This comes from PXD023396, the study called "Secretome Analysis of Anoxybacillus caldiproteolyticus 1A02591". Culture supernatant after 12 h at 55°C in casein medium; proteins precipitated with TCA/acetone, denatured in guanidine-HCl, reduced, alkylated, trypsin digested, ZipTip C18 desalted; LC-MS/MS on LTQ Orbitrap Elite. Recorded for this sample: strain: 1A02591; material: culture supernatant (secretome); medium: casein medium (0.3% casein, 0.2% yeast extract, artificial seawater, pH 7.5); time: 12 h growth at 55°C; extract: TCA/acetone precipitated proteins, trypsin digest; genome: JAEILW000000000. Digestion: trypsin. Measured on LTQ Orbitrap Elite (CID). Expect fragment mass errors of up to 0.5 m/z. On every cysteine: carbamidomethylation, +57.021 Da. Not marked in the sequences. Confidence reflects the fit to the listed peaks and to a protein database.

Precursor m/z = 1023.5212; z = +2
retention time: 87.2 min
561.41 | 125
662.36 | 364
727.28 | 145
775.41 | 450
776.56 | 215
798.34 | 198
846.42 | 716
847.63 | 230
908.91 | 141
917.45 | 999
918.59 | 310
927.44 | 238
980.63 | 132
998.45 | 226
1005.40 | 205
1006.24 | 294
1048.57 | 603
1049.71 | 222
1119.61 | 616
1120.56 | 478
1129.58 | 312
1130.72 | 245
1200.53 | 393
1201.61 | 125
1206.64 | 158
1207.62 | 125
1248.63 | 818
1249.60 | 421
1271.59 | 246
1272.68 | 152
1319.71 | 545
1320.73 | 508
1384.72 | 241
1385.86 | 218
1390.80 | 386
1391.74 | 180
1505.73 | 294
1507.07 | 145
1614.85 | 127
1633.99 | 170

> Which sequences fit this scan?
IVAEGADAAEAMAALTETLAK
Assignment confidence: confident, 99%
Lower-ranked matches: none

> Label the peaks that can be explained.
[(561.41, "y5"), (662.36, "y6"), (727.28, "b8"), (775.41, "y7"), (776.56, "y7+i"), (798.34, "b9"), (846.42, "y8"), (917.45, "y9 or y19(2+)"), (927.44, "b10"), (998.45, "b11"), (1048.57, "y10"), (1049.71, "y10+i"), (1119.61, "y11"), (1120.56, "y11+i"), (1129.58, "b12"), (1130.72, "b12+i"), (1200.53, "b13"), (1201.61, "b13+i"), (1248.63, "y12"), (1249.60, "y12+i"), (1271.59, "b14"), (1272.68, "b14+i"), (1319.71, "y13"), (1320.73, "y13+i"), (1384.72, "b15"), (1385.86, "b15+i"), (1390.80, "y14"), (1391.74, "y14+i"), (1505.73, "y15"), (1614.85, "b17"), (1633.99, "y17")]